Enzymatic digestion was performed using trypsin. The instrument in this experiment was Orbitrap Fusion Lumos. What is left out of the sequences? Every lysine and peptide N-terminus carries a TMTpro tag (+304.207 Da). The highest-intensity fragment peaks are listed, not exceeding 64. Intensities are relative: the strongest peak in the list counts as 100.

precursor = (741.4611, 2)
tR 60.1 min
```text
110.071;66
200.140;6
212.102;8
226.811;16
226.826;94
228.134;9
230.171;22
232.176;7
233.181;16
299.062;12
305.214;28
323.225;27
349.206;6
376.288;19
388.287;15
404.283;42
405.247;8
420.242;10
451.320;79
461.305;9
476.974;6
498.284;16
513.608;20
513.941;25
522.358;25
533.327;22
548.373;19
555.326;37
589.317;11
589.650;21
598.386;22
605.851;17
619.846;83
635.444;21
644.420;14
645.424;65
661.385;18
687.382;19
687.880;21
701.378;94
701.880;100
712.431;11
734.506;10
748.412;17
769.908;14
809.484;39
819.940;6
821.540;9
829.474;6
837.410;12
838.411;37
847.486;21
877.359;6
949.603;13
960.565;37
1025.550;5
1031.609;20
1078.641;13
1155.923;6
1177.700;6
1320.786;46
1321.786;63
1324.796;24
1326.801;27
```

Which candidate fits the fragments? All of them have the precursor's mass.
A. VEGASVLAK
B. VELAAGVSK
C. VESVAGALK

Select A (VEGASVLAK). Count the b and y ions that match: 14 for A, 6 for B and 8 for C.

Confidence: 99%
Assignments: 451.320 = y1, 404.283 = b1, 960.565 = b7, 305.214 = whole tag, 522.358 = y2, 533.327 = b2, 847.486 = b6, 635.444 = y3, 1031.609 = b8, 376.288 = a1, 661.385 = b4, 748.412 = b5, 1078.641 = y8, 949.603 = y7, 734.506 = y4, 821.540 = y5, 829.474 = b6-H2O